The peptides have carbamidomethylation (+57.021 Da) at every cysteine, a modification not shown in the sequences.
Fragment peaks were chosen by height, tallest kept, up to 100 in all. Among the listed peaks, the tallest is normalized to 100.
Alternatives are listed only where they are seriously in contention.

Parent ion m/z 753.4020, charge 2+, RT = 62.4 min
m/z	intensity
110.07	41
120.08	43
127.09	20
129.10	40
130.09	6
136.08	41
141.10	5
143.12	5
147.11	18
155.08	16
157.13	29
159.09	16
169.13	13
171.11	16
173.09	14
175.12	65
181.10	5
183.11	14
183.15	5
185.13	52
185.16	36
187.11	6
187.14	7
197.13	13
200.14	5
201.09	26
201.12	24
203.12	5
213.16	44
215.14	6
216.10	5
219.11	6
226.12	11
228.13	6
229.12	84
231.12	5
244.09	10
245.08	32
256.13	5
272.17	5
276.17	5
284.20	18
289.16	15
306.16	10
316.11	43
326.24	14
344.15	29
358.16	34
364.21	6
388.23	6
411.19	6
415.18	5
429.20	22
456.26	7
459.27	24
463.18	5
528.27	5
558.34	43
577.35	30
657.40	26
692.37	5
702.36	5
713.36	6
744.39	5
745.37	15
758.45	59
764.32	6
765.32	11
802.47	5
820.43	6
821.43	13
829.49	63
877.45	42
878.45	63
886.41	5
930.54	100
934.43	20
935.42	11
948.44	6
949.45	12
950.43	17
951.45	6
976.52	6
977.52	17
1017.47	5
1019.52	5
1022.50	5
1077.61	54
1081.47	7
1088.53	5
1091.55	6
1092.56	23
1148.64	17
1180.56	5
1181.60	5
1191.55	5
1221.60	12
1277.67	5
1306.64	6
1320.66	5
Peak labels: 175.12 (y1); 289.16 (y2); 388.23 (y3); 459.27 (y4); 558.34 (y5); 657.40 (y6); 758.45 (y7); 829.49 (y8); 930.54 (y9); 1077.61 (y10); 1148.64 (y11); 229.12 (b2); 358.16 (b3); 429.20 (b4); 411.19 (b4-18); 201.12 (a2); 744.39 (parent-18^2); 316.11 (int(DEA)); 120.08 (Imm-F)
Hits:
  LDEAFTATVVAVNR, secure
Formula: C66H108N18O22
Theoretical neutral mass: 1504.7886 Da
Explained intensity: 40%
Cleavages seen: 12 of 13
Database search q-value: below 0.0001
Taxon: Myxococcus xanthus
Order taken from the database: L1-D2

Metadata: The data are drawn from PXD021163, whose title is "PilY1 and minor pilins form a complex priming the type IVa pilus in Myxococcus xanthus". Derived from Myxococcus xanthus DK 1622. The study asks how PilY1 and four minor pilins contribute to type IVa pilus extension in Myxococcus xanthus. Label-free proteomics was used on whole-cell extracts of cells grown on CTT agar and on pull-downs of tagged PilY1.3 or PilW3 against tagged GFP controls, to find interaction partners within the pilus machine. Sample conditions: strain: DK1622 derivative. Enzymatic digestion was performed using trypsin. MS/MS acquired on Q Exactive.